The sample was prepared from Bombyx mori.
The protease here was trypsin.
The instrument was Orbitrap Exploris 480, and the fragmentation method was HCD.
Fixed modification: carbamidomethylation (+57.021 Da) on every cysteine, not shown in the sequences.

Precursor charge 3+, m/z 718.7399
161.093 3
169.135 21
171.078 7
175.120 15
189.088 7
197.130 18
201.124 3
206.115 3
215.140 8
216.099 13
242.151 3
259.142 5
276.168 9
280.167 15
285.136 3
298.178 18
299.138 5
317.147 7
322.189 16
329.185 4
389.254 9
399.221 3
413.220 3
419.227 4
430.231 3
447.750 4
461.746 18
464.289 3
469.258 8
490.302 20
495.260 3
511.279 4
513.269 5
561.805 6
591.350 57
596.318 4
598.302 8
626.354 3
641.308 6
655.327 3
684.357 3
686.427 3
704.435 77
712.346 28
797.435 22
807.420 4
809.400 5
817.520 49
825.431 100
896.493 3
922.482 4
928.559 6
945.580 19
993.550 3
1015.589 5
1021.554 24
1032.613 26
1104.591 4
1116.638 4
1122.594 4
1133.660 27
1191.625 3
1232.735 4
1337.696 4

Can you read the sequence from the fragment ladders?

Precursor at m/z 718.7399 and 3+, hence neutral mass 2153.198 Da.

y ions: C-terminus first, starting mass water plus a proton (19.018):
y1 175.120: +156.102 = R
y2 276.168: +101.048 = T
y3 389.254: +113.086 = L/I
y4 490.302: +101.048 = T
y5 591.350: +101.048 = T
y6 704.435: +113.085 = L/I
y7 817.520: +113.085 = L/I
y8 945.580: +128.060 = Q
y9 1032.613: +87.033 = S
y10 1133.660: +101.047 = T
y11 1232.735: +99.075 = V
How far from the last y ion to MH+? 921.47 = a stretch of undetermined residues

b series read N-terminus first; origin at a proton (1.007):
b? 322.189: +321.182 = a stretch of undetermined residues
b? 469.258: +147.069 = F
b? 598.302: +129.044 = E
b? 655.327: +57.025 = G
b? 712.346: +57.019 = G
b? 825.431: +113.085 = L/I
b? 922.482: +97.051 = P
b? 1021.554: +99.072 = V
b? 1122.594: +101.040 = T
b? 1337.696: +215.102 = possibly N + T, or Q + S (order not shown)

Sequence with mass gaps: (321.182 Da)FEGGLPVTSQLLTTLTR. Read L as L or I.

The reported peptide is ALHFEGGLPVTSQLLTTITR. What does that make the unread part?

321.182 = ALH (calculated 321.180)
Calculated mass 2153.184 Da; observed 2153.198 Da.

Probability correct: 99%
Fragment annotation: internal TS-CO 161.093, internal PV-CO 169.135, internal TS-H2O 171.078, y1 175.120, internal TS 189.088, internal PV 197.130, internal VT 201.124, internal LT 215.140, internal SQ 216.099, internal QL 242.151, y2-NH3 259.142, y2 276.168, internal PVT-H2O 280.167, internal HF 285.136, internal PVT 298.178, internal TSQ-H2O 299.138, internal TSQ 317.147, b3 322.189, internal SQL 329.185, y3 389.254, b8^2+ 413.220, internal TSQL 430.231, b9^2+ 461.746, y8-H2O^2+ 464.289, b4 469.258, y4 490.302, b10^2+ 511.279, internal PVTSQ 513.269, b11^2+ 561.805, y5 591.350, b12-H2O^2+ 596.318, b5 598.302, internal PVTSQL 626.354, b6 655.327, y6-H2O 686.427, y6 704.435, b7 712.346, a8 797.435, b8-H2O 807.420, y7 817.520, b8 825.431, b9 922.482, y8-NH3 928.559, y8 945.580, y9-NH3 1015.589, b10 1021.554, y9 1032.613, b11-H2O 1104.591, y10-NH3 1116.638, b11 1122.594, y10 1133.660, b12-H2O 1191.625, y11 1232.735, b13 1337.696